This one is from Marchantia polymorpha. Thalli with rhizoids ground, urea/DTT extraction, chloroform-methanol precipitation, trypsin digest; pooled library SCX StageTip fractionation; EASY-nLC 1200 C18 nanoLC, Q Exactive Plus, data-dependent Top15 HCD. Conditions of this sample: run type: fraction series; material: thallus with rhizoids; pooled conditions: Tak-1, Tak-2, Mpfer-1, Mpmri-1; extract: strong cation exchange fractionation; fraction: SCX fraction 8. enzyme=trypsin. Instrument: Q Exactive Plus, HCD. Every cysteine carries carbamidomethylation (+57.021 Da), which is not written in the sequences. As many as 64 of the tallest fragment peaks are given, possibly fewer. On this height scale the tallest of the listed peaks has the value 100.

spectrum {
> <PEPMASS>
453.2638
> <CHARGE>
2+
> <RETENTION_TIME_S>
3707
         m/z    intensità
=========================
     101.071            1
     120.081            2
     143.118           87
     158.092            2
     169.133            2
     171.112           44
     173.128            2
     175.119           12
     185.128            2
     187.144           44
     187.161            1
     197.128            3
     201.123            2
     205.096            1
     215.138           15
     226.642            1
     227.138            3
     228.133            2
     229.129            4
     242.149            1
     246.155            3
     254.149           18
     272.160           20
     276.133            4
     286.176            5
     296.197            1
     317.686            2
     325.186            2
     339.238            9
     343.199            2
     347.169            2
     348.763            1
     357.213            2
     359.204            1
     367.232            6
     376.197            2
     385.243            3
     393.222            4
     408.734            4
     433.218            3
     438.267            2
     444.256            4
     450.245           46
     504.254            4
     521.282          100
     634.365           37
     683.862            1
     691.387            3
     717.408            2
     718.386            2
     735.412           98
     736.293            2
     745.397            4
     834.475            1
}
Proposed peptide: AVTLAGFAR, 99%
Mods: none | Chemical formula: C41H68N12O11 | Precursor mass error: -0.0 ppm | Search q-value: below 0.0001 | Stretches of unproven order: none
Assigned peaks:
| m/z | ion |
|---|---|
| 175.119 | y1 |
| 246.155 | y2 |
| 393.222 | y3 |
| 450.245 | y4 |
| 521.282 | y5 |
| 634.365 | y6 |
| 317.686 | y6²⁺ |
| 735.412 | y7 |
| 834.475 | y8 |
| 171.112 | b2 |
| 272.160 | b3 |
| 385.243 | b4 |
| 158.092 | y1-NH3 |
| 229.129 | y2-NH3 |
| 376.197 | y3-NH3 |
| 433.218 | y4-NH3 |
| 504.254 | y5-NH3 |
| 717.408 | y7-H2O |
| 718.386 | y7-NH3 |
| 359.204 | y7-H2O²⁺ |
| 408.734 | y8-H2O²⁺ |
| 254.149 | b3-H2O |
| 367.232 | b4-H2O |
| 438.267 | b5-H2O |
| 143.118 | a2 |
| 444.256 | parent-H2O²⁺ |
| 173.128 | int VT-CO |
| 185.128 | int LA |
| 187.144 | int TL-CO |
| 197.128 | int TL-H2O |
| 201.123 | int VT |
| 205.096 | int GF |
| 215.138 | int TL |
| 242.149 | int LAG |
| 276.133 | int AGF |
| 286.176 | int TLA |
| 343.199 | int TLAG |
| 347.169 | int AGFA |
| 120.081 | immonium F |